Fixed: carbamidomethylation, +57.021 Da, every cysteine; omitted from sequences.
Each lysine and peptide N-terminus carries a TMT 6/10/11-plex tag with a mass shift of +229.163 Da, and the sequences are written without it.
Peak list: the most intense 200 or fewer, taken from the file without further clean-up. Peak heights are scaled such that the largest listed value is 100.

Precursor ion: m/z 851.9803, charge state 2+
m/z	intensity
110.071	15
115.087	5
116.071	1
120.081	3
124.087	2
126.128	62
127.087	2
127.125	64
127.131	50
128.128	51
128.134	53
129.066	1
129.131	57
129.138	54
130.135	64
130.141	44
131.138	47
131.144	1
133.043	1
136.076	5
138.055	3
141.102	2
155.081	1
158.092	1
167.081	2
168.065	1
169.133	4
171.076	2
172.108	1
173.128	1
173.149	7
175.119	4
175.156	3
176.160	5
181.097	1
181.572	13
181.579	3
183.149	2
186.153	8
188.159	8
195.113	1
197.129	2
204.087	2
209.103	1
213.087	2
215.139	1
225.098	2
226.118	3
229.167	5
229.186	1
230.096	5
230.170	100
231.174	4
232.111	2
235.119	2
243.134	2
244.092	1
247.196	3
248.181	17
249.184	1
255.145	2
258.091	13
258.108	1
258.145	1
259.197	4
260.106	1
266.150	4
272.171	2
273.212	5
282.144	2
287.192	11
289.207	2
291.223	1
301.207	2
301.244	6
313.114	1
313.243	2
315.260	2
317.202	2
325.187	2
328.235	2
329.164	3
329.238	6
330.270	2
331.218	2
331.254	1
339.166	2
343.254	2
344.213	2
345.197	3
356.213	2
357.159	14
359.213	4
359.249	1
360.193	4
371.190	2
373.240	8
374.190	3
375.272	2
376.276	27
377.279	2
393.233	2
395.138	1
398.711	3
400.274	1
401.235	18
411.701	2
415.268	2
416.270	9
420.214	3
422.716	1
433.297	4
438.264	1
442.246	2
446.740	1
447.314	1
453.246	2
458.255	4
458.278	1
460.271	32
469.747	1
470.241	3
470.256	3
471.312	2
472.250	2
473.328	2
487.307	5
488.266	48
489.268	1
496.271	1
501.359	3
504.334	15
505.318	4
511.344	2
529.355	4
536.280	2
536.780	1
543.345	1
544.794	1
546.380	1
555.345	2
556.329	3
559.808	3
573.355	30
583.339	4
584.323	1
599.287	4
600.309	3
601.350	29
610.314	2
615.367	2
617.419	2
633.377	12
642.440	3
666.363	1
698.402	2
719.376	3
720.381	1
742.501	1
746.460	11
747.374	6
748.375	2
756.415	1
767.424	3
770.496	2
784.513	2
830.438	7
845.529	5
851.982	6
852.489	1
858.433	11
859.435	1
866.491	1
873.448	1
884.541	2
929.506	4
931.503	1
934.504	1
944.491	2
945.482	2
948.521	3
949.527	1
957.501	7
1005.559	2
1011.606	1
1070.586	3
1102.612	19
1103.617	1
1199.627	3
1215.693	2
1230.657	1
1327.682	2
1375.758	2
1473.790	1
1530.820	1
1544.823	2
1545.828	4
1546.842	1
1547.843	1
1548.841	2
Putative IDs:
- GNSLPCVLEQK	almost certain, 99%
Molecular formula: C68[13C]8H129N17[15N]2O22S
Bond coverage: 10 of 10
Protein match: Dematin (Dmtn, Q9WV69)
Species: Mus musculus
Matched peaks: y1+ 376.276; y2+ 504.334; y3+ 633.377; y4+ 746.460; y5+ 845.529; y6+ 1005.559; y7+ 1102.612; y8+ 1215.693; b1+ 287.192; b2+ 401.235; b3+ 488.266; b4+ 601.350; b5+ 698.402; b6+ 858.433; b7+ 957.501; b8+ 1070.586; b9+ 1199.627; b10+ 1327.682; y1-NH3+ 359.249; y2-NH3+ 487.307; y3-H2O+ 615.367; b3-H2O+ 470.256; b4-H2O+ 583.339; b4-NH3+ 584.323; a1+ 259.197; a2+ 373.240; a3+ 460.271; a4+ 573.355; a6+ 830.438; a7+ 929.506; p++ 851.982; int. PCV 357.159; int. LEQ 371.190; int. LPCV 470.241; int. PCVLE 599.287; imm. C(cam) 133.043; tag ion 230.170; tag reporter 126.128; tag reporter 127.125; tag reporter 127.131; tag reporter 128.128; tag reporter 128.134; tag reporter 129.131; tag reporter 129.138; tag reporter 130.135; tag reporter 130.141; tag reporter 131.138; tag reporter 131.144; tag ion M+1 231.174; y1+ M+1 377.279; b3+ M+1 489.268; p++ M+1 852.489; b6+ M+1 859.435; y7+ M+1 1103.617
Apparently also in the isolation window: VSLLQNESVEK, charge 2, m/z 852.50; its peaks: b2+ 416.270; y2+ 505.318; b3+ 529.355; b4+ 642.440; b5+ 770.496; b6+ 884.541; y6+ 934.504; y10+ 1375.758

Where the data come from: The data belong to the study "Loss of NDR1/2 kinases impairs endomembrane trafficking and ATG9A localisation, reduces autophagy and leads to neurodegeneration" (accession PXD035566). The biological source of the sample is Mus musculus. Recorded for this sample: strain: C57BL/6J background; material: hippocampus; time: postnatal day 20; extract: total proteome (phospho-enrichment flow-through), high-pH reversed-phase fraction; tmt mix: 5 control and 5 Ndr1/2 double knockout hippocampi; fraction: high-pH fraction 4. The digest was prepared with trypsin. MS/MS on Orbitrap Eclipse, fragmentation by HCD.